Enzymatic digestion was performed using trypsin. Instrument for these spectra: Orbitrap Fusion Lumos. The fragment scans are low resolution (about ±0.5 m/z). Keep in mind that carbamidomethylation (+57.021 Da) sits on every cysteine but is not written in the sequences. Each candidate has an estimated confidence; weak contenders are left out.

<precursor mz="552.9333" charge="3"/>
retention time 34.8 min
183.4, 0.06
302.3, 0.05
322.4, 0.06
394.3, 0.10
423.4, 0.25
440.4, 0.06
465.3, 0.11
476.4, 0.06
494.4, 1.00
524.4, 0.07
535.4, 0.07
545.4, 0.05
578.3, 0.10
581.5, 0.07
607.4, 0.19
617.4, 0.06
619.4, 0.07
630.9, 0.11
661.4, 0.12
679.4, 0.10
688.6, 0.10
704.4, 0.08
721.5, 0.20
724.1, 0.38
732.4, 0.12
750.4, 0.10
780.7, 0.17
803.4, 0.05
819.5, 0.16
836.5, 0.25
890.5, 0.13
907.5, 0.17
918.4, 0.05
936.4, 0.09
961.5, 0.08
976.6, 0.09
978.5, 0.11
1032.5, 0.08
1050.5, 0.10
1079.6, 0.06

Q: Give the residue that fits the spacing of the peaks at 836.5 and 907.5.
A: Observed 71.0, residue mass 71.0, matched to alanine (A).

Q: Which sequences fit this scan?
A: YDDALTAADNIATFR
Posterior probability: 0.99

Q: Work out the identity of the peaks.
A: 322.4 = y2, 394.3 = b3, 423.4 = y3, 465.3 = b4, 476.4 = y4-H2O, 494.4 = y4, 578.3 = b5, 607.4 = y5, 661.4 = b6-H2O, 679.4 = b6, 704.4 = y6-NH3, 721.5 = y6, 732.4 = b7-H2O, 750.4 = b7, 803.4 = b8-H2O, 819.5 = y7-NH3, 836.5 = y7, 890.5 = y8-NH3, 907.5 = y8, 918.4 = b9-H2O, 936.4 = b9, 961.5 = y9-NH3, 978.5 = y9, 1032.5 = b10-H2O, 1050.5 = b10, 1079.6 = y10

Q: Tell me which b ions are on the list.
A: b3, b4, b5, b6, b7, b9 and b10.

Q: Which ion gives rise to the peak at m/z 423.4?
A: The signal at m/z 423.4 corresponds to y3, namely the last 3 residues (TFR), charge 1+.

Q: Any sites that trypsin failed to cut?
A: No.